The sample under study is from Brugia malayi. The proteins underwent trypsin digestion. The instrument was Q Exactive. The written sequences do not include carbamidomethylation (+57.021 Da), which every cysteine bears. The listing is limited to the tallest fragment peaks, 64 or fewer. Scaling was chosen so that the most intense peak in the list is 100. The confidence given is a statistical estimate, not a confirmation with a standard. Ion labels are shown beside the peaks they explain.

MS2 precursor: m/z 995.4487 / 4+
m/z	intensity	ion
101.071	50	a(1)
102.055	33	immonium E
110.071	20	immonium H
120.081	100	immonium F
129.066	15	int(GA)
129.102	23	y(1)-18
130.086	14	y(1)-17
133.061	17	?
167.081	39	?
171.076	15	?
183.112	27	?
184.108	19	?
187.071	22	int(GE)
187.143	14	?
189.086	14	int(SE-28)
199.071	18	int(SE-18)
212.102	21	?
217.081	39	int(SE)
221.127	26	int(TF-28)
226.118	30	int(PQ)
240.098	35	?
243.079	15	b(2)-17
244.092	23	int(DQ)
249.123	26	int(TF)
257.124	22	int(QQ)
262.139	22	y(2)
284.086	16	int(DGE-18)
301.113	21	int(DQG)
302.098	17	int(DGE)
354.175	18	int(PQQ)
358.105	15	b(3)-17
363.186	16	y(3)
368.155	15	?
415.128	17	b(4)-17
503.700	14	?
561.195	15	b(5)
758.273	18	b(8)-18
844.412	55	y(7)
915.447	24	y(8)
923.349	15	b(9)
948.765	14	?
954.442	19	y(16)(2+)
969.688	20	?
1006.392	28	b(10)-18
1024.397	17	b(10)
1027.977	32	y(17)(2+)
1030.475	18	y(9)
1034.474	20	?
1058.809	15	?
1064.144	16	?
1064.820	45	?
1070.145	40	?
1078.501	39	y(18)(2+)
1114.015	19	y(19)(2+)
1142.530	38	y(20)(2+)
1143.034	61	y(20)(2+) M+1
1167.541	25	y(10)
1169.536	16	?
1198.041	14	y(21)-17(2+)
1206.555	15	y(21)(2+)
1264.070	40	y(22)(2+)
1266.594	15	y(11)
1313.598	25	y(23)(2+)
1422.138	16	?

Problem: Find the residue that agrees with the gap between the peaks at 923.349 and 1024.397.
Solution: Difference 101.048, in line with threonine (T) (residue mass 101.048).

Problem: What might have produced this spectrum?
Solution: QMDGEGGTFTLSEVDQGATFEQQQQVHDAPQQQTDK (confidence 99%)

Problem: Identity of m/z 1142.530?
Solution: mz=1142.530; ion=y(20)(2+); description=the last 20 residues (GATFEQQQQVHDAPQQQTDK), charge 2+

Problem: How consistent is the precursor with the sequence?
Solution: Theory gives m/z 995.4475; the error is then +1.2 ppm.